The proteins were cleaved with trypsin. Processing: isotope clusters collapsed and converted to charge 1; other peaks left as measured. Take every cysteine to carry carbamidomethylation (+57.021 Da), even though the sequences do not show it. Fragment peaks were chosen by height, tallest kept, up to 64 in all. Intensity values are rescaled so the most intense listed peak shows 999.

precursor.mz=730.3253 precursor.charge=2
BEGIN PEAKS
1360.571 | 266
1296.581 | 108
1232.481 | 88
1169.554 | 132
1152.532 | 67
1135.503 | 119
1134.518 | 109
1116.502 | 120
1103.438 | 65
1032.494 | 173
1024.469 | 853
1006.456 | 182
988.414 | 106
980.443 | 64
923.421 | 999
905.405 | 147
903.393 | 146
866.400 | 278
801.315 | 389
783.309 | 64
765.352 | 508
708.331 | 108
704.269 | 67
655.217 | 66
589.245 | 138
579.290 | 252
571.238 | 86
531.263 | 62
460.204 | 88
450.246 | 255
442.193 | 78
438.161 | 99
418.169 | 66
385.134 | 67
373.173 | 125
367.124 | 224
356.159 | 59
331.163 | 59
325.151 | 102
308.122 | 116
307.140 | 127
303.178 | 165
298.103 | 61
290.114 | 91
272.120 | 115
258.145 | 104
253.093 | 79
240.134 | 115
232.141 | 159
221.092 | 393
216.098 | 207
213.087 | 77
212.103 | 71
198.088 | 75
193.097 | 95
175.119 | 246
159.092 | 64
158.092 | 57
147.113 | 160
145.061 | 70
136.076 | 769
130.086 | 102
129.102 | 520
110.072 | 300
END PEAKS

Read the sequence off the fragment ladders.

Precursor neutral mass is 1458.636 Da (m/z 730.3253, charge state 2+).

y series read C-terminus first; origin at water plus a proton (19.018):
y1 175.119: +156.101 = R
y2 232.141: +57.022 = G
y3 303.178: +71.037 = A
y4 450.246: +147.068 = F
y5 579.290: +129.044 = E
y6 708.331: +129.041 = E
y7 765.352: +57.021 = G
y8 866.400: +101.048 = T
y9 923.421: +57.021 = G
y10 1024.469: +101.048 = T
y11 1152.532: +128.063 = Q
y13 1296.581: +144.049 = a gap consistent with G + S
Last y ion to MH+: 163.06 = Y

Stepping through the b ions from the N-terminus, beginning from a proton (1.007):
b2 221.092: +220.085 = a gap consistent with G + Y
b3 308.122: +87.030 = S

The complement of y 1296.581 lies 57.02 from b 221.092: G

The peptide assignment is YGSQTGTGEEFAGR, for which the calculated mass is 1458.638 Da.

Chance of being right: 99%
Fragment assignments:
  175.119 y1+ +R
  232.141 y2+ +G
  303.178 y3+ +A
  450.246 y4+ +F
  579.290 y5+ +E
  708.331 y6+ +E
  765.352 y7+ +G
  866.400 y8+ +T
  923.421 y9+ +G
  1024.469 y10+ +T
  1152.532 y11+ +Q
  1296.581 y13+ +GS
  221.092 b2+ +YG
  308.122 b3+ +S
  158.092 y1-NH3+
  905.405 y9-H2O+
  1006.456 y10-H2O+
  1134.518 y11-H2O+
  1135.503 y11-NH3+
  290.114 b3-H2O+
  418.169 b4-H2O+
  193.097 a2+
  145.061 int. GS
  198.088 int. SQ-H2O
  216.098 int. SQ
  136.076 Imm-Y